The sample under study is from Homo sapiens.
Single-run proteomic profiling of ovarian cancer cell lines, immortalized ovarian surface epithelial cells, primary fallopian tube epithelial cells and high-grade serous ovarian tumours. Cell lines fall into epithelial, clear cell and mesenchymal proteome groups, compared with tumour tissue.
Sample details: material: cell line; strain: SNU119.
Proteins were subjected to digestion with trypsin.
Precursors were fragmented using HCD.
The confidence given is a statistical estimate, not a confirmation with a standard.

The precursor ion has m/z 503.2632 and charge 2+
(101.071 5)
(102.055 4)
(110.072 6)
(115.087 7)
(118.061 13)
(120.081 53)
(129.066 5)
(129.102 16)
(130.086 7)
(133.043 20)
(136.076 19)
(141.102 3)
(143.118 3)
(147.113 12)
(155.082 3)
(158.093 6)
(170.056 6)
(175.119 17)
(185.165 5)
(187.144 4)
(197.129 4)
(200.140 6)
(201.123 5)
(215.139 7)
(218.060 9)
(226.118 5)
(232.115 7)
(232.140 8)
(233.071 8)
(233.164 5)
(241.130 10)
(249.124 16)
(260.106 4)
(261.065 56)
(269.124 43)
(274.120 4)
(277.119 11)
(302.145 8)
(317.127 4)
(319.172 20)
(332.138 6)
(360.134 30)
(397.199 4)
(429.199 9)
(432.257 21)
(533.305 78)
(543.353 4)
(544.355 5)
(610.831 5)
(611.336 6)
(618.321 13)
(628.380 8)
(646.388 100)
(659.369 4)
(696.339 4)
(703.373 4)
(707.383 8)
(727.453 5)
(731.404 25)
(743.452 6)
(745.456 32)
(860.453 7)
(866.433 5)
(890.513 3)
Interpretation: [Carbamyl]-GC[Carbamidomethyl]VITISGR - almost certain, 99%
Modified residues: carbamylation on the N-terminus and carbamidomethylation on C2; Molecular formula: C40H72N14O14S; Calculated monoisotopic mass: 1004.5073 Da; Matched intensity: 53%; Organism: Homo sapiens; Precursor neutral mass: 1004.512 Da
Explained peaks: 175.119 y1; 232.140 y2; 319.172 y3; 432.257 y4; 533.305 y5; 646.388 y6; 745.456 y7; 261.065 b2; 360.134 b3; 158.093 y1-NH3; 302.145 y3-NH3; 628.380 y6-H2O; 727.453 y7-H2O; 233.071 a2; 332.138 a3; 187.144 internal IT-CO; 197.129 internal IT-H2O; 201.123 internal IS; 215.139 internal IT; 260.106 internal C[Carbamidomethyl]V; 133.043 imm C(cam)